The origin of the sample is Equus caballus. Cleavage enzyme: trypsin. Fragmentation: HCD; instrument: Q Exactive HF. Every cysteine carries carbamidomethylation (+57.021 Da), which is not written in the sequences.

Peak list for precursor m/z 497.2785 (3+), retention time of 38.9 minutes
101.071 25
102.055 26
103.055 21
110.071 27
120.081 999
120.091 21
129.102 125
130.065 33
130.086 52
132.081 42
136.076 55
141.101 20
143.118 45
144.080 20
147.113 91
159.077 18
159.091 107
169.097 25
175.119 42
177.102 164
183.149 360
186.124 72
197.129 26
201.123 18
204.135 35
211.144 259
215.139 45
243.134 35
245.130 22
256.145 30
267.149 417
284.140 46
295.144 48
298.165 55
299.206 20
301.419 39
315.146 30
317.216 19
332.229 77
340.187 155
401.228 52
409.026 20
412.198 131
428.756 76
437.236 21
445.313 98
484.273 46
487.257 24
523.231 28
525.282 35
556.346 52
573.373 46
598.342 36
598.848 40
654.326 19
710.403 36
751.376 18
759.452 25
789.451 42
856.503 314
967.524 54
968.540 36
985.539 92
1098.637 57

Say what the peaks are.
147.113 y1, 332.229 y3, 445.313 y4, 573.373 y5, 759.452 y6, 856.503 y7, 428.756 y7++, 985.539 y8, 1098.637 y9, 598.342 y10++, 295.144 b2, 129.102 y1-H2O, 130.086 y1-NH3, 556.346 y5-NH3, 484.273 y8-H2O++, 267.149 a2, 183.149 int. PL-CO, 186.124 int. GK, 211.144 int. PL, 215.139 int. LE-CO, 243.134 int. LE, 245.130 int. FP, 256.145 int. PW-CO, 284.140 int. PW, 299.206 int. IGK, 315.146 int. WQ, 340.187 int. PLE, 412.198 int. PWQ, 437.236 int. PLEP, 487.257 int. FPLE, 525.282 int. PWQI, 710.403 int. PWQIGK, 751.376 int. PLEPWQ, 101.071 imm. Q, 102.055 imm. E, 120.081 imm. F, 159.091 imm. W, 598.848 y10++ iso1

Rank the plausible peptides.
- FFPLEPWQIGKK, 98%

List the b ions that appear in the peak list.
b2.

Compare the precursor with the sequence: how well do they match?
Calculated m/z: 497.2783; error: +0.5 ppm.